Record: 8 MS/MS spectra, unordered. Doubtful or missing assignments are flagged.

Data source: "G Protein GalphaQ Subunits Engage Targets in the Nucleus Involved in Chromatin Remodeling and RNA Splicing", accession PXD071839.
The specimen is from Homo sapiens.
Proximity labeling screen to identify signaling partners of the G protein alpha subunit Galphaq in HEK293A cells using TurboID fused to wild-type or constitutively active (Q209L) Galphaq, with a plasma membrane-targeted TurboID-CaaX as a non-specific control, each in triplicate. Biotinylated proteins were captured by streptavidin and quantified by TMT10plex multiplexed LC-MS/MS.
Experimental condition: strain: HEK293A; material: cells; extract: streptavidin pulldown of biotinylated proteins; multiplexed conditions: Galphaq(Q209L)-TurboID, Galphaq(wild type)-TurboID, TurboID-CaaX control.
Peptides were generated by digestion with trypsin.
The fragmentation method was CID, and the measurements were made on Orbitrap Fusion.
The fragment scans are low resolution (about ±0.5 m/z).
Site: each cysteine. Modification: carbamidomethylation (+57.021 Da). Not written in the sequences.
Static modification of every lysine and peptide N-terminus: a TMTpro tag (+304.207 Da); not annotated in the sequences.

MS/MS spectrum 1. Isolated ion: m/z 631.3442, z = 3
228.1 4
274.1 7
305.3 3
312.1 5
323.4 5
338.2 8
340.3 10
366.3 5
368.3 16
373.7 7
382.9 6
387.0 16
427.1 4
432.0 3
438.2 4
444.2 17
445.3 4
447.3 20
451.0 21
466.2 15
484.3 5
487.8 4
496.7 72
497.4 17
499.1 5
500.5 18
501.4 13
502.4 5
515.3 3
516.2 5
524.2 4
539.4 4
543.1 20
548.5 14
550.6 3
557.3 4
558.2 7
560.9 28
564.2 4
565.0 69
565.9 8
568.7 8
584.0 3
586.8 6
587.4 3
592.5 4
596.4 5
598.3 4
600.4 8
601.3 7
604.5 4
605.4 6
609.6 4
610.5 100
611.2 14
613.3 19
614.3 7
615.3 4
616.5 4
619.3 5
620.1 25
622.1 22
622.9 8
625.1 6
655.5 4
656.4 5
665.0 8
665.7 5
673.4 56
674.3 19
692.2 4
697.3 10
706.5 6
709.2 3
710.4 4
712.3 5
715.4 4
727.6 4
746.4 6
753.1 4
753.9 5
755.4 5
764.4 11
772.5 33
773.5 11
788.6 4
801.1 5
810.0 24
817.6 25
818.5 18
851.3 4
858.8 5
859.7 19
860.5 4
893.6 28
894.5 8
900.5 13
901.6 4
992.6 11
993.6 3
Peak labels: 673.4 -> y6; 772.5 -> y7; 387.0 -> y7^2; 900.5 -> y8; 451.0 -> y8^2; 500.5 -> y9^2; 565.0 -> y10^2; 764.4 -> b5; 893.6 -> b6; 992.6 -> b7; 496.7 -> b7^2; 560.9 -> b8^2; 610.5 -> b9^2; 810.0 -> b13^2; 859.7 -> b14^2; 674.3 -> y6 isotope; 773.5 -> y7 isotope; 894.5 -> b6 isotope; 901.6 -> y8 isotope; 993.6 -> b7 isotope
Potential peptides:
1. SGDTVEVQVN[Deamidated]GNLVR: highly likely
Modified residues: deamidation on N10; Elemental formula: C73[13C]7H135N21[15N]2O29

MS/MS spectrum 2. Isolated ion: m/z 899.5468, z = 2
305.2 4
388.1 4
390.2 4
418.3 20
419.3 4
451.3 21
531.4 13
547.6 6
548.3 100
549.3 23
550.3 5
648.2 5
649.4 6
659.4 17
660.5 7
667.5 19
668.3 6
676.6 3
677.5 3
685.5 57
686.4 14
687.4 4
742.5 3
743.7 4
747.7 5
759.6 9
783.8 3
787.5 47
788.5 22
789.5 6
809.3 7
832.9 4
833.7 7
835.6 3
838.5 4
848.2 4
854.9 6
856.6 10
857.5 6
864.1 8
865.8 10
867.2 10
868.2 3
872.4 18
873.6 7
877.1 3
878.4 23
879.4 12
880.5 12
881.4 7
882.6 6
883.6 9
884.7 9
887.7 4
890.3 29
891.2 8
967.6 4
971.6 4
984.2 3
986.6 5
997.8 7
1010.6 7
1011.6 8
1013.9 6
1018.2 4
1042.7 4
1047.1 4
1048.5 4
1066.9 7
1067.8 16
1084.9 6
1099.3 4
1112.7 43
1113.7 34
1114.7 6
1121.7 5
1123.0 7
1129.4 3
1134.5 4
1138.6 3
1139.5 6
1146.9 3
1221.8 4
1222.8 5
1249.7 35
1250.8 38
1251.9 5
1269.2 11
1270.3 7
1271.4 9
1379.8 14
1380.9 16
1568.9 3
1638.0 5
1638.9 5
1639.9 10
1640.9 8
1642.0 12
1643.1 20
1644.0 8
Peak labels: 451.3 -> y1; 548.3 -> y2; 685.5 -> y3; 1010.6 -> y6; 1138.6 -> y7; 1379.8 -> y9; 418.3 -> b1; 531.4 -> b2; 659.4 -> b3; 787.5 -> b4; 1112.7 -> b7; 1249.7 -> b8; 667.5 -> y3-18; 1121.7 -> y7-17; 883.6 -> b5-17; 759.6 -> a4; 1221.8 -> a8; 890.3 -> precursor-18^2; 419.3 -> b1 isotope; 549.3 -> y2 isotope; 660.5 -> b3 isotope; 668.3 -> y3-18 isotope; 686.4 -> y3 isotope; 788.5 -> b4 isotope; 1113.7 -> b7 isotope
Potential peptides:
1. ILQQIPDHPK isolated at M+1: almost certain
Modified residues: only the fixed ones; Elemental formula: C70[13C]14H139N17[15N]4O21

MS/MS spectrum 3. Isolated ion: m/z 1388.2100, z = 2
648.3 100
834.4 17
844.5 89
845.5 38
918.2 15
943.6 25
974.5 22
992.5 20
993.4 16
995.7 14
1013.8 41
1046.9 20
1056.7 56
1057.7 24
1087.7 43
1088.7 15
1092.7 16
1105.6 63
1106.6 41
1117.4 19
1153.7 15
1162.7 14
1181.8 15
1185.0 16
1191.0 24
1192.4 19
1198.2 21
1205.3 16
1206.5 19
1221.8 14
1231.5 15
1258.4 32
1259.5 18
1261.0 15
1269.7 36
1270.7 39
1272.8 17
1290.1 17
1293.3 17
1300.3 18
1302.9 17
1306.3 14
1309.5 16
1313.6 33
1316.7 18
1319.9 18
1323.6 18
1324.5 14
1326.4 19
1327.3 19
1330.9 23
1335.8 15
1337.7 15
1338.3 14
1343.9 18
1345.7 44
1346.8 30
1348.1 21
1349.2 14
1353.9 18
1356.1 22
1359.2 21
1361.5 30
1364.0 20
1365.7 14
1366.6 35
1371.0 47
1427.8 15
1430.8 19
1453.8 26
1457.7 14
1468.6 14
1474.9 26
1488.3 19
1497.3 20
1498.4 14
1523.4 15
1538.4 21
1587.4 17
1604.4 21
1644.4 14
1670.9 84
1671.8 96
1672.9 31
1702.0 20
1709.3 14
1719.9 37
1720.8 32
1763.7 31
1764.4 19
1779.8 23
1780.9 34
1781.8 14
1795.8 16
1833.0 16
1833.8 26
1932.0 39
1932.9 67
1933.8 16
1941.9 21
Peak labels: 844.5 -> y7; 943.6 -> y8; 1056.7 -> y9; 1345.7 -> y12; 1670.9 -> y15; 648.3 -> b3; 834.4 -> b5; 992.5 -> b7; 1105.6 -> b8; 1430.8 -> b11; 1719.9 -> b14; 1833.0 -> b15; 1932.0 -> b16; 1457.7 -> y13-17; 974.5 -> b7-18; 1087.7 -> b8-18; 845.5 -> y7 isotope; 993.4 -> b7 isotope; 1057.7 -> y9 isotope; 1088.7 -> b8-18 isotope; 1106.6 -> b8 isotope; 1346.8 -> y12 isotope; 1671.8 -> y15 isotope; 1720.8 -> b14 isotope
Potential peptides:
1. VEN[Deamidated]GEGTIPVESSDIVPTWDGIR: highly likely
Modified residues: deamidation on N3; Elemental formula: C115[13C]7H192N28[15N]2O43

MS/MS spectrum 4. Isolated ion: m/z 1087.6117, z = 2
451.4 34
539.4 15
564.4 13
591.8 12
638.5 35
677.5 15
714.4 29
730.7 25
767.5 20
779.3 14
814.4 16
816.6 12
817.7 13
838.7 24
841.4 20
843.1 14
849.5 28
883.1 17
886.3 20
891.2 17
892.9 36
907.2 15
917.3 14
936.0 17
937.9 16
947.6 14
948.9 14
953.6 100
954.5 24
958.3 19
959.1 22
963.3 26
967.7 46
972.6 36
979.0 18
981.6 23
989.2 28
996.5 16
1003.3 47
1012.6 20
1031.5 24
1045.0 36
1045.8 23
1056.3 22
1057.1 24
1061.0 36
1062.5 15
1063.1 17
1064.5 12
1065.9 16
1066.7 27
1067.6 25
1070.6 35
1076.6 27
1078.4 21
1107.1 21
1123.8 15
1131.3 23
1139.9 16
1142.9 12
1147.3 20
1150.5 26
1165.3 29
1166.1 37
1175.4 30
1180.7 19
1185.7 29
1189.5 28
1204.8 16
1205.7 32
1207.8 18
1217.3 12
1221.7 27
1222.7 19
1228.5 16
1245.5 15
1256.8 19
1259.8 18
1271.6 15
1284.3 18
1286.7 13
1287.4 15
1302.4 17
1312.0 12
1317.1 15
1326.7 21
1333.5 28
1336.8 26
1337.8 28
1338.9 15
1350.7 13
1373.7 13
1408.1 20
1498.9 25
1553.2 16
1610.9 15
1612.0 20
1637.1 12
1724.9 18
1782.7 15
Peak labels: 451.4 -> y1; 564.4 -> y2; 677.5 -> y3; 849.5 -> y5; 1221.7 -> y8; 1336.8 -> y9; 539.4 -> b2; 638.5 -> b3; 767.5 -> b4; 838.7 -> b5; 953.6 -> b6; 1610.9 -> b12; 1204.8 -> y8-17; 1064.5 -> b7-17; 954.5 -> b6 isotope; 1222.7 -> y8 isotope; 1337.8 -> y9 isotope
Potential peptides:
1. AYVEAN[Deamidated]QMLGDLIK: almost certain
Modified residues: deamidation on N6; Elemental formula: C85[13C]14H162N18[15N]4O29S

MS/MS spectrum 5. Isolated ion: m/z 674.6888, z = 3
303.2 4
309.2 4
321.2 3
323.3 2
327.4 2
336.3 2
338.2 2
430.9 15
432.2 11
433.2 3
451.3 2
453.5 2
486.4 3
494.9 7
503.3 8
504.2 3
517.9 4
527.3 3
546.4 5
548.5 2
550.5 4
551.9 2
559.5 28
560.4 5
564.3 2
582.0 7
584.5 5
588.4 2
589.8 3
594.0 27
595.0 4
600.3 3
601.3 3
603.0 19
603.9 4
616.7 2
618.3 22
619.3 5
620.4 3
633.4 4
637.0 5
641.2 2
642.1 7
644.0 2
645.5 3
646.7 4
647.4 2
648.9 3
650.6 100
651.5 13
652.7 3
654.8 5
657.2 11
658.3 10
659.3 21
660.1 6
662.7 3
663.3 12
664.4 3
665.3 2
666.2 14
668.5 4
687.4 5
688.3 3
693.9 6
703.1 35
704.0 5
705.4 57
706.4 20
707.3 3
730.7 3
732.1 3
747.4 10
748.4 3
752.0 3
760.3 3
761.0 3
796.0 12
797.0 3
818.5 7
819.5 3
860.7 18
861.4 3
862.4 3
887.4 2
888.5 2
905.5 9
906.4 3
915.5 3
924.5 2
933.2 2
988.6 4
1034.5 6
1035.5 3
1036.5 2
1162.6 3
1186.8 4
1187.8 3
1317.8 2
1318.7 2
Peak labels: 303.2 -> y2; 432.2 -> y3; 503.3 -> y4; 618.3 -> y5; 705.4 -> y6; 818.5 -> y7; 905.5 -> y8; 1034.5 -> y9; 517.9 -> y9^2; 1162.6 -> y10; 546.4 -> b2; 633.4 -> b3; 747.4 -> b4; 430.9 -> b5^2; 988.6 -> b6; 559.5 -> b7^2; 603.0 -> b8^2; 1317.8 -> b9; 659.3 -> b9^2; 703.1 -> b10^2; 600.3 -> y5-18; 601.3 -> y5-17; 594.0 -> b8-18^2; 650.6 -> b9-18^2; 860.7 -> b13^2 or b5; 504.2 -> y4 isotope; 619.3 -> y5 isotope; 706.4 -> y6 isotope; 748.4 -> b4 isotope; 819.5 -> y7 isotope; 906.4 -> y8 isotope; 1035.5 -> y9 isotope; 1318.7 -> b9 isotope
Potential peptides:
1. QISNLQQ[Deamidated]SISDAEQR: almost certain
Modified residues: deamidation on Q7; Elemental formula: C77[13C]7H141N23[15N]2O32

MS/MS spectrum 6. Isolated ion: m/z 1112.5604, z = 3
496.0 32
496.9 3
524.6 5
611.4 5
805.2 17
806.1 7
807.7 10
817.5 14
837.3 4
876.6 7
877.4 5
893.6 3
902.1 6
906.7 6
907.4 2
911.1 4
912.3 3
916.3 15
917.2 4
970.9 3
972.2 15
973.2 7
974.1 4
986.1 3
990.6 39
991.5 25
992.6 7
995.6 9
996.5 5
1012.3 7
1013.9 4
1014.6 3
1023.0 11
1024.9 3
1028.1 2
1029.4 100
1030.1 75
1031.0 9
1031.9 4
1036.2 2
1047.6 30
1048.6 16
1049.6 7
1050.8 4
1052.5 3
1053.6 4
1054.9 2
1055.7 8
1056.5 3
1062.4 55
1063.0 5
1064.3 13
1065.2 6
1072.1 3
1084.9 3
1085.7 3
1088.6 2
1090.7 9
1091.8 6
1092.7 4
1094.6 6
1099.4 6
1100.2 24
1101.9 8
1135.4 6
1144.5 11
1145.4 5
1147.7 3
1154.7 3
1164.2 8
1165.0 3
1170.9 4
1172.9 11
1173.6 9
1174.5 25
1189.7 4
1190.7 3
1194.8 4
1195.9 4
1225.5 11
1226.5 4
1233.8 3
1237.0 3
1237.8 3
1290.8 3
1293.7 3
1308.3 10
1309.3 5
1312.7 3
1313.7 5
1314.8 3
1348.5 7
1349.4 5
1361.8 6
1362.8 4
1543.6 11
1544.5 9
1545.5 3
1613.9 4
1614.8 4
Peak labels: 611.4 -> y2; 893.6 -> y5; 990.6 -> y6; 496.0 -> y6^2; 1047.6 -> y7; 1189.7 -> y9; 817.5 -> y13^2; 1053.6 -> b8; 1313.7 -> b10; 1614.8 -> b13; 916.3 -> b15^2; 1023.0 -> b17^2; 1144.5 -> b20^2; 1172.9 -> b21^2; 1029.4 -> y7-18; 1100.2 -> b19-18^2; 1164.2 -> b21-18^2; 991.5 -> y6 isotope; 1048.6 -> y7 isotope; 1190.7 -> y9 isotope; 1314.8 -> b10 isotope
Potential peptides:
1. ALN[Deamidated]DGGYGPYSDVSEITTAAGPPGQCK isolated at M+1: highly likely
Modified residues: deamidation on N3; Elemental formula: C132[13C]14H226N32[15N]4O50S

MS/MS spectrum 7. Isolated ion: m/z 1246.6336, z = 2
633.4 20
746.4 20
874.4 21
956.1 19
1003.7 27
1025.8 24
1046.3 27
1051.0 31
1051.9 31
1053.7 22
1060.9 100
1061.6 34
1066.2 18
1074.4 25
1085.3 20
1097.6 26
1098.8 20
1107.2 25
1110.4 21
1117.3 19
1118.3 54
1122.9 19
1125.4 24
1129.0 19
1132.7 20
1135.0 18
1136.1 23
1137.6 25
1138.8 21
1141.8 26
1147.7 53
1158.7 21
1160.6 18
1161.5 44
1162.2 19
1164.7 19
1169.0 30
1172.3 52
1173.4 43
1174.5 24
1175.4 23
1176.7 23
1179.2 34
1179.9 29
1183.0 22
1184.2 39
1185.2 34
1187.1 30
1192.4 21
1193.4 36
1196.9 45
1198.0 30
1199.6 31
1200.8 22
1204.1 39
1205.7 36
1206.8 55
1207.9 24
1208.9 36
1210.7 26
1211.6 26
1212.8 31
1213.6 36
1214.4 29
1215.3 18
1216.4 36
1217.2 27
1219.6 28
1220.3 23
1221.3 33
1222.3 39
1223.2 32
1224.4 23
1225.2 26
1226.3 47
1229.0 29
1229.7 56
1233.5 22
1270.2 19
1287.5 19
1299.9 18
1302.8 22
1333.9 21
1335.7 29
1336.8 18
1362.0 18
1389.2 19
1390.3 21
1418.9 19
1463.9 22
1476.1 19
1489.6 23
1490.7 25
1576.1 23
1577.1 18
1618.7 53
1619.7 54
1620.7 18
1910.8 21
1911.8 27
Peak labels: 1158.7 -> y9; 1287.5 -> y10; 1489.6 -> y12; 1618.7 -> y13; 633.4 -> b3; 746.4 -> b4; 874.4 -> b5; 1003.7 -> b6; 1074.4 -> b7; 1205.7 -> b8; 1490.7 -> y12 isotope; 1619.7 -> y13 isotope
Potential peptides:
1. EQALQEAMEQ[Deamidated]LEQLELER: about even
2. EQALQEAMEQLEQ[Deamidated]LELER: less likely
Localization is not certain.

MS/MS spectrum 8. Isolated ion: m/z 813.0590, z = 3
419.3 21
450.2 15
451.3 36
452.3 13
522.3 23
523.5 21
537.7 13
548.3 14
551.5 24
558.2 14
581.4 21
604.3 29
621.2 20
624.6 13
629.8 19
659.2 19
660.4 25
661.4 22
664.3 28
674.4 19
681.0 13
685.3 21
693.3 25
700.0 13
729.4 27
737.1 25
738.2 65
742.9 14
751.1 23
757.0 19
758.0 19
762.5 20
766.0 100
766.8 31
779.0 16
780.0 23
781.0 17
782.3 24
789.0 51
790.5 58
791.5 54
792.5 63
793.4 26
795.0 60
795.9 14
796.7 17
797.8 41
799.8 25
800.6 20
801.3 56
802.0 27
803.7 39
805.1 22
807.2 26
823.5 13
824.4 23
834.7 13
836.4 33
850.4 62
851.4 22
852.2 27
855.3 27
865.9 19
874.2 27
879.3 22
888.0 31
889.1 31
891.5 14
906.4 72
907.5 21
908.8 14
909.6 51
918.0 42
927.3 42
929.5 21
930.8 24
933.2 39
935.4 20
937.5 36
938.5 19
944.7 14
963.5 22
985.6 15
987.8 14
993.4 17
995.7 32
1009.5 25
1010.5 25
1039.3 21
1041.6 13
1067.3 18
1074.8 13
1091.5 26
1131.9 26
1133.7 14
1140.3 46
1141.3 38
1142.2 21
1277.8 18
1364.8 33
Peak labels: 419.3 -> y3; 548.3 -> y4; 790.5 -> y6; 927.3 -> y7; 1041.6 -> y8; 629.8 -> y10^2; 766.0 -> y14^2; 823.5 -> y15^2; 660.4 -> b3; 906.4 -> b5; 963.5 -> b6; 1009.5 -> b16^2; 1131.9 -> b18^2; 907.5 -> b5 isotope
Potential peptides:
1. LIEMN[Deamidated]GGGTGCNHELEMIR isolated at M+1: highly likely
Modified residues: deamidation on N5; Elemental formula: C94[13C]7H167N27[15N]2O34S3